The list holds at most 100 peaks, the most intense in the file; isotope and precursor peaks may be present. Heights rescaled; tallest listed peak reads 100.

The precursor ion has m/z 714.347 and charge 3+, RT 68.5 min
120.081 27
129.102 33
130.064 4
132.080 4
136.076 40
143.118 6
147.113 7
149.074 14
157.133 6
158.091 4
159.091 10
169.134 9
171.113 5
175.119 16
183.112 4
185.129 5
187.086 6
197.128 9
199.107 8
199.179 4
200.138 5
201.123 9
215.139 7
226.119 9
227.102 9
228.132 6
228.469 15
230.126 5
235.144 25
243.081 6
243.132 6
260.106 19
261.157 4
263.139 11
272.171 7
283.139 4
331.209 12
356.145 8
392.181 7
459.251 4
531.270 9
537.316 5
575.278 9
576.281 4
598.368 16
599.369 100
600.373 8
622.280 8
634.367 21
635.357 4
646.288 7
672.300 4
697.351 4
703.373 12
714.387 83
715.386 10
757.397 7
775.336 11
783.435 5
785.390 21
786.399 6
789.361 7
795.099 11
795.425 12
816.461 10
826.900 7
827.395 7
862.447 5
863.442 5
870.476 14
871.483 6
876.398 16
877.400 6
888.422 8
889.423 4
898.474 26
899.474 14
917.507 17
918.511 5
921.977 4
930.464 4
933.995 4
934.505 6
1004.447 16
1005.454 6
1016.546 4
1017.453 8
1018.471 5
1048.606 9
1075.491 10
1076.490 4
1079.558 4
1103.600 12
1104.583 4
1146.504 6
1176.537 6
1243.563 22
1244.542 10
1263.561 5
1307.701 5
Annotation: 175.119: y1 +R, 272.171: y2 +P, 531.270: y4 +QM, 646.288: y5 +D, 775.336: y6 +E, 888.422: y7 +L, 1017.453: y8 +E, 1146.504: y9 +E, 1243.563: y10 +P, 622.280: y10++, 672.300: b6, 785.390: b7 +L, 898.474: b8 +L, 158.091: y1-NH3, 757.397: a7, 870.476: a8, 786.399: b7 M+1, 871.483: a8 M+1, 889.423: y7 M+1, 899.474: b8 M+1
Candidate: DQRQGSLLPEELEDQMPR (secure)
Mods: none; Chemical formula: C88H145N27O33S; Bond coverage: 11 of 17; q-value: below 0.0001; Organism: Homo sapiens; Precursor neutral mass: 2140.019 Da

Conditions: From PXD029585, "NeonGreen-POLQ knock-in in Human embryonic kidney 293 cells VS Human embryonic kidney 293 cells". The sample derives from Homo sapiens. Protein digestion was performed with trypsin. The instrument in this experiment was Orbitrap Exploris 480; ions were fragmented by HCD.